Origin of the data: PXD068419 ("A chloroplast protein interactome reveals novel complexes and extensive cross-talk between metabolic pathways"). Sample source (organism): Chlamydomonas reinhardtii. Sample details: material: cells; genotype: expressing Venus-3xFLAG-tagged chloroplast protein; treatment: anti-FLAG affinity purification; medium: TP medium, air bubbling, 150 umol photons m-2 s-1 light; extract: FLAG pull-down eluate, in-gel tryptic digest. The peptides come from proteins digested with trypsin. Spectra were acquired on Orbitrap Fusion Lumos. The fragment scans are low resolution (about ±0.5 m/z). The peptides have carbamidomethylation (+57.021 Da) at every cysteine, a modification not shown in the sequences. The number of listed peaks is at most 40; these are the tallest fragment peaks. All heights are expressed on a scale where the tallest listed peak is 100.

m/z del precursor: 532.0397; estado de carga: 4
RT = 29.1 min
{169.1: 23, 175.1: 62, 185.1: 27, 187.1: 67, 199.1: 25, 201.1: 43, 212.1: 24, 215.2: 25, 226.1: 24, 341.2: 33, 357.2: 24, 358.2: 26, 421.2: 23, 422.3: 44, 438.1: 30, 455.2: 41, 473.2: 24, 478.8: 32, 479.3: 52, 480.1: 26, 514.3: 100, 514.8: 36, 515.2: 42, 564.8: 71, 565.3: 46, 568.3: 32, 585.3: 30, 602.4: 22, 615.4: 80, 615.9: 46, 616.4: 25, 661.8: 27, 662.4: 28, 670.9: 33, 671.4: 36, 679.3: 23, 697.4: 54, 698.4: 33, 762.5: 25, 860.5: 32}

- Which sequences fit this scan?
  NPQDIEAQTTALQIASLRR
Confidence: 0.99
Other candidates: nothing close

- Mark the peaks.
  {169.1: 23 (unknown), 175.1: 62 (y1), 185.1: 27 (unknown), 187.1: 67 (unknown), 199.1: 25 (unknown), 201.1: 43 (unknown), 212.1: 24 (b2), 215.2: 25 (unknown), 226.1: 24 (unknown), 341.2: 33 (unknown), 357.2: 24 (unknown), 358.2: 26 (y6^2+), 421.2: 23 (unknown), 422.3: 44 (unknown), 438.1: 30 (b4-NH3), 455.2: 41 (b4), 473.2: 24 (unknown), 478.8: 32 (unknown), 479.3: 52 (unknown), 480.1: 26 (unknown), 514.3: 100 (y9^2+), 514.8: 36 (unknown), 515.2: 42 (unknown), 564.8: 71 (y10^2+), 565.3: 46 (unknown), 568.3: 32 (b5), 585.3: 30 (b11^2+ or y5-NH3), 602.4: 22 (y5), 615.4: 80 (y11^2+), 615.9: 46 (unknown), 616.4: 25 (unknown), 661.8: 27 (unknown), 662.4: 28 (unknown), 670.9: 33 (unknown), 671.4: 36 (y18^3+), 679.3: 23 (b6-H2O or y12^2+), 697.4: 54 (b6), 698.4: 33 (unknown), 762.5: 25 (b14^2+), 860.5: 32 (unknown)}

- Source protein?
  Calcium sensing receptor (CaS, Q75T33), residues 277 to 295 (not unique: other genes encoding it, 1).

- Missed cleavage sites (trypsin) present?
  Cleavage did not occur after R18; the total is 1.

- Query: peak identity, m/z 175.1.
  The m/z 175.1 peak is y1, meaning the last residue (R), charge 1+.